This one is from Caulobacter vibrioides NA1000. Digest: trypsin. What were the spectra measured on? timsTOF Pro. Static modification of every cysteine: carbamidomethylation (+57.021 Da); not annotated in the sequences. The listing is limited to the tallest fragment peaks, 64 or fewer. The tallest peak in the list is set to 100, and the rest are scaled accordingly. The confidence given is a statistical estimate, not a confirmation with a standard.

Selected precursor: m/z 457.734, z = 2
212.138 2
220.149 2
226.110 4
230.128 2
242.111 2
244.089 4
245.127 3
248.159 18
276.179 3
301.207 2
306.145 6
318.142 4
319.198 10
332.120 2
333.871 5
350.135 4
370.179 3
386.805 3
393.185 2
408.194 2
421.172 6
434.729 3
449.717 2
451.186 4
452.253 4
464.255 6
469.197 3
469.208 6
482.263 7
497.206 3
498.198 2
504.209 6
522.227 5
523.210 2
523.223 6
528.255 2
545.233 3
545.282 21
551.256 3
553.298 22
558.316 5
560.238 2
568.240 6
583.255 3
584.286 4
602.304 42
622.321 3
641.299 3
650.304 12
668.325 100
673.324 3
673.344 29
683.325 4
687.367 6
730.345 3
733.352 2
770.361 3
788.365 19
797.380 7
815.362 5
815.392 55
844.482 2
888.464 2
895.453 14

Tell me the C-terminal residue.
Residue: lysine (K).

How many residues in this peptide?
Length: 8 residues.

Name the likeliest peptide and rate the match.
VFN(deam)AYATK (firm)

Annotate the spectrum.
y2: 248.159
AYA internal: 306.145
y3: 319.198
N(deam)AY internal: 350.135
N(deam)AYA internal: 421.172
y4-H2O: 464.255
y4: 482.263
FN(deam)AY internal: 497.206
y5: 553.298
y6: 668.325
y7-H2O: 797.380
y7: 815.392

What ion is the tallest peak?
Peak m/z 668.325 -> y6: the last 6 residues (NAYATK), charge 1+.

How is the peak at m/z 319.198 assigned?
The peak at m/z 319.198 belongs to y3, i.e. the last 3 residues (ATK), charge 1+.

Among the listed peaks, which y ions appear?
y2, y3, y4, y5, y6 and y7.

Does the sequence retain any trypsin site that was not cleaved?
Count: 0.